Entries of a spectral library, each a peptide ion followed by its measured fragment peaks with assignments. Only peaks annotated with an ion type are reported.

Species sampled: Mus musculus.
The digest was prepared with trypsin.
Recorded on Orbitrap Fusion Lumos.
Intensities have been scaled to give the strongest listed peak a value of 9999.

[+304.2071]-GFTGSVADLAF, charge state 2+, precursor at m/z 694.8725
120.081 | 5781 [immonium F]
166.086 | 1030 [y1]
286.139 | 675 [internal-VAD]
305.214 | 5161 [cleaved tag]
362.235 | 959 [b1]
509.304 | 2459 [b2]
610.352 | 1630 [b3]
649.363 | 823 [b4-H2O]
667.373 | 2721 [b4]
736.394 | 9999 [b5-H2O]
754.404 | 7601 [b5]
835.463 | 1242 [b6-H2O]
924.509 | 787 [b7]
1039.535 | 5907 [b8]
Certainty: very high, 99%

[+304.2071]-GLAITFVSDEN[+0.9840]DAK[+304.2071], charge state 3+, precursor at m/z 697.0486
120.080 | 5639 [immonium F]
203.066 | 565 [internal-SD]
217.081 | 474 [internal-DE-CO]
221.128 | 539 [internal-TF-CO]
245.076 | 723 [internal-DE]
249.123 | 508 [internal-TF]
305.214 | 2312 [cleaved tag]
362.235 | 472 [b1]
451.319 | 9999 [y1]
475.320 | 2154 [b2]
518.363 | 372 [a3]
522.357 | 3266 [y2]
546.357 | 6152 [b3]
619.374 | 830 [y3-H2O]
631.447 | 553 [a4]
637.384 | 1081 [y3]
659.441 | 3371 [b4]
734.402 | 377 [y4-H2O]
742.478 | 5449 [b5-H2O]
752.410 | 1697 [y4]
760.488 | 3496 [b5]
879.562 | 485 [a6]
881.453 | 391 [y5]
889.546 | 1089 [b6-H2O]
907.557 | 1466 [b6]
1083.510 | 810 [y7]
Certainty: very high, 99%

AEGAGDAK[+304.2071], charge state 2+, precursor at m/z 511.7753
159.076 | 396 [internal-EG-CO]
169.061 | 350 [internal-EG-H2O]
173.055 | 442 [internal-GD]
173.092 | 4125 [a2]
186.087 | 923 [internal-GAG]
187.071 | 861 [internal-EG]
201.087 | 4371 [b2]
240.097 | 1084 [b3-H2O]
244.092 | 1093 [internal-AGD]
258.108 | 6497 [b3]
301.114 | 852 [internal-GAGD]
301.150 | 831 [a4]
305.214 | 1572 [cleaved tag]
329.145 | 271 [b4]
402.730 | 479 [y6-H2O 2+]
451.319 | 9999 [y1]
522.356 | 7464 [y2]
619.373 | 351 [y3-H2O]
637.383 | 2642 [y3]
676.394 | 653 [y4-H2O]
694.404 | 5715 [y4]
765.441 | 859 [y5]
822.462 | 1568 [y6]
Certainty: very high, 99%